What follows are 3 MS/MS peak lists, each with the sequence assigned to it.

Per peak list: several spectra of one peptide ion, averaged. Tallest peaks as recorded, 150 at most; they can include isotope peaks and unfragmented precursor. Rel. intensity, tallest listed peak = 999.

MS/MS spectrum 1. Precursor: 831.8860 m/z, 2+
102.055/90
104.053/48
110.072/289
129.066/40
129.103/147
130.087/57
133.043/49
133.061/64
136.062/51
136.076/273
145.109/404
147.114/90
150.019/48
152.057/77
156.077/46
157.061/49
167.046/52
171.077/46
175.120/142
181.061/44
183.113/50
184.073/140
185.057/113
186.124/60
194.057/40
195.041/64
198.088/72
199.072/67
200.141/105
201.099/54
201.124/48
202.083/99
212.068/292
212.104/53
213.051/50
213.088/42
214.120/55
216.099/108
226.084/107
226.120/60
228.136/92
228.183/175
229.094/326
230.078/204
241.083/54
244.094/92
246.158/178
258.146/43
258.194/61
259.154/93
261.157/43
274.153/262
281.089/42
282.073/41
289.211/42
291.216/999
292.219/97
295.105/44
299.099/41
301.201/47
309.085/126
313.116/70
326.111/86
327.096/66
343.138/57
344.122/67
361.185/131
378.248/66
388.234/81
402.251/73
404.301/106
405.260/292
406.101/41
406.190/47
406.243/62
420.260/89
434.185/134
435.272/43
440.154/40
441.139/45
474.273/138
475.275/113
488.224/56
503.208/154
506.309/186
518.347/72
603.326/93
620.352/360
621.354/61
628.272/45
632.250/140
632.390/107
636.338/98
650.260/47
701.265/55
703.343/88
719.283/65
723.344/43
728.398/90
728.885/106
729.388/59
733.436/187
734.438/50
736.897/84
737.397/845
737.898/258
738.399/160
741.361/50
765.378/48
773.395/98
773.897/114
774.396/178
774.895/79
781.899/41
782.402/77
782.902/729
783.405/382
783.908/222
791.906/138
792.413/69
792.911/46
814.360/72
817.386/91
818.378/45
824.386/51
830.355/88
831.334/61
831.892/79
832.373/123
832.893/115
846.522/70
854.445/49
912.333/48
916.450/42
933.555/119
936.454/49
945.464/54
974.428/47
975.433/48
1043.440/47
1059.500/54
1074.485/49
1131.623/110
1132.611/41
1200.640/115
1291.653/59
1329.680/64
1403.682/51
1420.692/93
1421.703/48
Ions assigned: y1 +K[+144.1021] = 291.216; y2 +N = 405.260; y3 +T = 506.309; y4 +N = 620.352; y5 +I = 733.436; y6 +L = 846.522; y7 +S = 933.555; b1 +[+144.1021]-E = 274.153; b2 +C[+57.0215] = 434.185; y2-NH3 = 388.234; y4-NH3 = 603.326; y9-H3PO4 = 1131.623; y10-H3PO4 = 1291.653; b3-H3PO4 = 503.208; b4-H3PO4 = 632.250; b5-H3PO4 = 719.283; b6-H2O = 912.333; b8-H3PO4 = 1059.500; a1 = 246.158; a2 = 406.190; p-H3PO4++ = 782.902; p++ = 831.892; immonium E = 102.055; immonium C(cam) = 133.043; whole tag = 145.109; y1 M+1 = 292.219; y4 M+1 = 621.354; y5 M+1 = 734.438; p-H3PO4++ M+1 = 783.405; p-H3PO4++ M+2 = 783.908; y9-H3PO4 M+1 = 1132.611
Rank 1: [+144.1021]-EC[+57.0215]S[+79.9663]ESLINTNK[+144.1021], 0.95
Calculated mass: 1661.7575 Da; Share of listed intensity explained: 35%; Stretches of unproven order: S3-E4

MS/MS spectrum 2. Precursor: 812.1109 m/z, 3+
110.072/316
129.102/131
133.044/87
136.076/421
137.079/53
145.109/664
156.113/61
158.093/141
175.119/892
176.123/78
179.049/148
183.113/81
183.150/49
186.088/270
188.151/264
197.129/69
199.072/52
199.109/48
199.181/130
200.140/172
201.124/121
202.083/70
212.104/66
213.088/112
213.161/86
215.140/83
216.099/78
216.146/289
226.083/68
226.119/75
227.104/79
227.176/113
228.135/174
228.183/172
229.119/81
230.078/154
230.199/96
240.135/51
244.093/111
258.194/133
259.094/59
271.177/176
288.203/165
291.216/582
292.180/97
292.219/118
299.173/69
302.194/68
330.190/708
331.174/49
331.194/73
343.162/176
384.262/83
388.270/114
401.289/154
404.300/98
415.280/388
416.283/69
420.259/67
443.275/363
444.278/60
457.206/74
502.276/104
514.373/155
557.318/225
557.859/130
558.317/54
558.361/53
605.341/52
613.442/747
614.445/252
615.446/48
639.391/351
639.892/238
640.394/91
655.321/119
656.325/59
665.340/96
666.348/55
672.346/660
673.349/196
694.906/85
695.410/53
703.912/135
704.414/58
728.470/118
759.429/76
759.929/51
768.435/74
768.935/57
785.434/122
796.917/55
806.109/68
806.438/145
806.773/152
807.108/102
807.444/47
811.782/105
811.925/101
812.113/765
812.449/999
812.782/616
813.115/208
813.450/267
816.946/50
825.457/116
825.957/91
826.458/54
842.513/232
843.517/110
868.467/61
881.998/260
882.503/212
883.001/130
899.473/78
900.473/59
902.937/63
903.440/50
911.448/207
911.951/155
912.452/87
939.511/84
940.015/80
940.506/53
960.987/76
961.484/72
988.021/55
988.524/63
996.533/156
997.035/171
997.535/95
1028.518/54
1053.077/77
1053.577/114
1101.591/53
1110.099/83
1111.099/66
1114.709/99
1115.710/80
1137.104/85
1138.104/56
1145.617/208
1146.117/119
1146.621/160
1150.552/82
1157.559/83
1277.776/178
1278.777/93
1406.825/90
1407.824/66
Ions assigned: y1 +R = 175.119; y2 +L = 288.203; y3 +L = 401.289; y4 +L = 514.373; y5 +V = 613.442; y6 +D = 728.470; y7 +N = 842.513; y8 +K[+144.1021] = 1114.709; y8++ = 557.859; y9 +Y = 1277.776; y9++ = 639.391; y10 +E = 1406.825; y10++ = 703.912; y11++ +E = 768.435; y12++ +N = 825.457; y13++ +L = 881.998; y14++ +D = 939.511; y15++ +N = 996.533; y16++ +I = 1053.077; y17++ +N = 1110.099; b1 +[+144.1021]-A = 216.146; b2 +N = 330.190; b3 +I = 443.275; b4 +N = 557.318; b5 +D = 672.346; b6 +L = 785.434; b7 +N = 899.473; b8 +E = 1028.518; b9 +E = 1157.559; b11++ +YK[+144.1021] = 796.917; b13++ +ND = 911.448; b14++ +V = 960.987; y1-NH3 = 158.093; y2-NH3 = 271.177; y3-NH3 = 384.262; y10-H2O++ = 694.906; y11-H2O++ = 759.429; y12-NH3++ = 816.946; y15-NH3++ = 988.021; y17-NH3++ = 1101.591; b5-NH3 = 655.321; b13-NH3++ = 902.937; a1 = 188.151; a2 = 302.194; a3 = 415.280; p-H2O+++ = 806.109; p-NH3+++ = 806.438; p+++ = 812.113; internal LL-CO = 199.181; internal NI-CO = 200.140; internal DL-CO = 201.124; internal ND-CO = 202.083; internal VL = 213.161; internal NE-CO = 216.099; internal NE-H2O = 226.083; internal LL = 227.176; internal NI = 228.135; internal DL = 229.119; internal ND = 230.078; internal NE = 244.093; internal EE = 259.094; internal IND = 343.162; internal NIND = 457.206; internal K[+144.1021]ND = 502.276; internal YK[+144.1021]ND = 665.340; immonium Y = 136.076; whole tag = 145.109; immonium Y M+1 = 137.079; y1 M+1 = 176.123; b2 M+1 = 331.194; a3 M+1 = 416.283; b3 M+1 = 444.278; b4 M+1 = 558.317; y8++ M+1 = 558.361; y5 M+1 = 614.445; y5 M+2 = 615.446; y9++ M+1 = 639.892; y9++ M+2 = 640.394; b5-NH3 M+1 = 656.325; internal YK[+144.1021]ND M+1 = 666.348; b5 M+1 = 673.349; y10-H2O++ M+1 = 695.410; y10++ M+1 = 704.414; y11-H2O++ M+1 = 759.929; y11++ M+1 = 768.935; p-NH3+++ M+1 = 806.773; p-NH3+++ M+2 = 807.108; p-NH3+++ M+3 = 807.444; p+++ M+1 = 812.449; p+++ M+2 = 812.782; p+++ M+3 = 813.115; y12++ M+1 = 825.957; y12++ M+2 = 826.458; y7 M+1 = 843.517; y13++ M+1 = 882.503; y13++ M+2 = 883.001; b7 M+1 = 900.473; b13-NH3++ M+1 = 903.440; b13++ M+1 = 911.951; b13++ M+2 = 912.452; y14++ M+1 = 940.015; y14++ M+2 = 940.506; b14++ M+1 = 961.484; y15-NH3++ M+1 = 988.524; y15++ M+1 = 997.035; y15++ M+2 = 997.535; y16++ M+1 = 1053.577; y8 M+1 = 1115.710; y9 M+1 = 1278.777; y10 M+1 = 1407.824
Rank 1: [+144.1021]-ANINDLNEEYK[+144.1021]NDVLLLR, 0.99
Calculated mass: 2433.3107 Da; Share of listed intensity explained: 79%; Stretches of unproven order: none

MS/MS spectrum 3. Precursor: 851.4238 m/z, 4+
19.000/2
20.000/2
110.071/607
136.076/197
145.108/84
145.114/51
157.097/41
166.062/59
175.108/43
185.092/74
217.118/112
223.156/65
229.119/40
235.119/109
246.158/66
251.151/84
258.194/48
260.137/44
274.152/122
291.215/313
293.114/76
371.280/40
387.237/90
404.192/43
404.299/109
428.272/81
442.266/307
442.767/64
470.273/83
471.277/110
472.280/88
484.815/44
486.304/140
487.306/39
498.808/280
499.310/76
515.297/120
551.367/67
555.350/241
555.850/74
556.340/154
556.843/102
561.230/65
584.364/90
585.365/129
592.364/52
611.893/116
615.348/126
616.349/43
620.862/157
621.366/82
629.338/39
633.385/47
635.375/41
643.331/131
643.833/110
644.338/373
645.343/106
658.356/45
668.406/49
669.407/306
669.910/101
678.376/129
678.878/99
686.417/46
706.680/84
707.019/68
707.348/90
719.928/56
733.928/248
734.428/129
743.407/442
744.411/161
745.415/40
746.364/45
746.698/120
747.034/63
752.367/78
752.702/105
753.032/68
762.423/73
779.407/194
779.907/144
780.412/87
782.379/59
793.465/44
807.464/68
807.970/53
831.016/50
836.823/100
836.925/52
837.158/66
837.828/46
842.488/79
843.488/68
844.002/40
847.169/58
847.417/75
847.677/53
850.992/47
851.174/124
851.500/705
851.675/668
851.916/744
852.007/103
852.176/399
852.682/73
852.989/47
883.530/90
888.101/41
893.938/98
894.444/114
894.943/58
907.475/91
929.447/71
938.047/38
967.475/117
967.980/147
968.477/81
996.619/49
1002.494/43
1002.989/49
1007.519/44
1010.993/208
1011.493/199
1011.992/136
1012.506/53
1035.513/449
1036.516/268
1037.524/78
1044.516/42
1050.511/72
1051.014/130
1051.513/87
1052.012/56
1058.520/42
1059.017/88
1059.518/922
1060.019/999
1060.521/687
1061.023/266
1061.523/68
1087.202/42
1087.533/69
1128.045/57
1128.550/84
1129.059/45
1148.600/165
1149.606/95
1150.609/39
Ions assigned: y1 +K[+144.1021] = 291.215; y2 +L = 404.299; y3 +F = 551.367; y5 +YQ = 842.488; y7++ +IR = 556.340; y8++ +E = 620.862; y9++ +D = 678.376; y11++ +SD = 779.407; y12++ +D = 836.925; y13++ +N = 893.938; y14++ +F = 967.475; y15++ +S = 1010.993; y16++ +P = 1059.518; y16+++ = 706.680; y17++ +H = 1128.045; y17+++ = 752.367; b1 +[+144.1021]-E = 274.152; b2 +L = 387.237; b3 +Q = 515.297; b4 +E = 644.338; b5 +V = 743.407; b7 +YE = 1035.513; b8 +I = 1148.600; b9++ +H = 643.331; y16-H2O++ = 1050.511; y16-NH3++ = 1051.014; a1 = 246.158; a4 = 616.349; a7 = 1007.519; p-NH3++++ = 847.169; internal PS-CO = 157.097; internal PS = 185.092; internal IH-CO = 223.156; internal EV = 229.119; internal HP = 235.119; internal IH = 251.151; internal YE = 293.114; internal PSFND = 561.230; immonium H = 110.071; immonium Y = 136.076; whole tag = 145.108; y7++ M+1 = 556.843; y8++ M+1 = 621.366; b9++ M+1 = 643.833; b4 M+1 = 645.343; y9++ M+1 = 678.878; y16+++ M+1 = 707.019; y16+++ M+2 = 707.348; b5 M+1 = 744.411; b5 M+2 = 745.415; y17+++ M+1 = 752.702; y17+++ M+2 = 753.032; y11++ M+1 = 779.907; y11++ M+2 = 780.412; y5 M+1 = 843.488; p-NH3++++ M+1 = 847.417; p-NH3++++ M+2 = 847.677; y13++ M+1 = 894.444; y13++ M+2 = 894.943; y14++ M+1 = 967.980; y14++ M+2 = 968.477; y15++ M+1 = 1011.493; y15++ M+2 = 1011.992; y15++ M+3 = 1012.506; b7 M+1 = 1036.516; b7 M+2 = 1037.524; y16-NH3++ M+1 = 1051.513; y16-NH3++ M+2 = 1052.012; y16++ M+1 = 1060.019; y16++ M+2 = 1060.521; y16++ M+3 = 1061.023; y17++ M+1 = 1128.550; y17++ M+2 = 1129.059; b8 M+1 = 1149.606; b8 M+2 = 1150.609
Rank 1: [+144.1021]-ELQEVYEIHPSFNDSDDEIRYQFLK[+144.1021], 0.99
Calculated mass: 3401.6659 Da; Share of listed intensity explained: 58%; Stretches of unproven order: Y6-E7, S15-D16, I19-R20, Y21-Q22

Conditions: Species sampled: Plasmodium falciparum. Fragmentation: HCD.